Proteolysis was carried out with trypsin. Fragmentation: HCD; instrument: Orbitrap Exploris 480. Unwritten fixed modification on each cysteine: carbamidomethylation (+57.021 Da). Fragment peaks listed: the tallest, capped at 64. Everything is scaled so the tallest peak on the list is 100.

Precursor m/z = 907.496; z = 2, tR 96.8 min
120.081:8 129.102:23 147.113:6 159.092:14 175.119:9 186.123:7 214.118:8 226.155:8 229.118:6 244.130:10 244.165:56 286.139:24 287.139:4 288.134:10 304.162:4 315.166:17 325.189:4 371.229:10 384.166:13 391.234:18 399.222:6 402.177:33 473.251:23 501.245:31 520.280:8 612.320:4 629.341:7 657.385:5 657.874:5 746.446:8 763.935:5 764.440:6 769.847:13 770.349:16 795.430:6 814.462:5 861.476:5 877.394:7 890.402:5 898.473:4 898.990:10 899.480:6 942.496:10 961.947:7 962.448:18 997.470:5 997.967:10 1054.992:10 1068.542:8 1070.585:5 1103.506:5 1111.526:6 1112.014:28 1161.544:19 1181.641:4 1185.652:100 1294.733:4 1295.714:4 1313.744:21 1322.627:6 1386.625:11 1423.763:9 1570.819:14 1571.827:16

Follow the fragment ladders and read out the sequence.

The precursor appears at m/z 907.496 with charge 2+; its neutral mass is 1812.977 Da.

y-ion series, C-terminus onward, starting at 19.018 (water plus a proton):
y1 147.113: +128.095 = K
y2 244.165: +97.052 = P
y3 391.234: +147.069 = F
y4 520.280: +129.046 = E
y6 746.446: +226.166 = possibly L/I + L/I
y7 861.476: +115.030 = D
y(n) 1185.652: +324.176 = an open gap
y(n) 1313.744: +128.092 = K
End of the y ladder to MH+: 500.24 = an open gap

b ladder, read from the N-terminal end, beginning with a proton (1.007):
b2 288.134: +287.127 = a gap that fits M + R, or T + W (order open)
b3 402.177: +114.043 = N
b4 501.245: +99.068 = V
b5 629.341: +128.096 = K
b(n) 1068.542: +439.201 = an open gap
b(n) 1181.641: +113.099 = L/I
b(n) 1294.733: +113.092 = L/I
b(n) 1423.763: +129.030 = E
b(n) 1570.819: +147.056 = F
The whole peptide (MH+ - H2O) lies 225.16 above the last b ion, matching a gap that fits K + P (order open)

That gives [gap 287.127]NVK[gap 324.176]DLLEFPK; these steps do not settle the rest. Read L as L or I.

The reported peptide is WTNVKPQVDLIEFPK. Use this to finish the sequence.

The gap of 287.127 is WT, calculated 287.127.
The gap of 324.176 is PQV, calculated 324.180.
Whole peptide: calculated 1812.977 Da, measured 1812.977.

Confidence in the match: 99%
Fragment assignments: 147.113 is y1; 244.165 is y2; 391.234 is y3; 520.280 is y4; 746.446 is y6; 861.476 is y7; 1185.652 is y10; 1313.744 is y11; 657.385 is y11 2+; 763.935 is y13 2+; 814.462 is y14 2+; 288.134 is b2; 402.177 is b3; 501.245 is b4; 629.341 is b5; 1068.542 is b9; 1181.641 is b10; 1294.733 is b11; 1423.763 is b12; 1570.819 is b13; 129.102 is y1-H2O; 226.155 is y2-H2O; 1070.585 is y9-H2O; 384.166 is b3-H2O; 612.320 is b5-NH3; 473.251 is a4; 898.990 is precursor-NH3 2+; 186.123 is internal NV-CO; 214.118 is internal NV; 229.118 is internal DL; 315.166 is internal TNV; 325.189 is internal PQV; 120.081 is F immonium; 159.092 is W immonium; 764.440 is y13 2+ isotope; 1571.827 is b13 isotope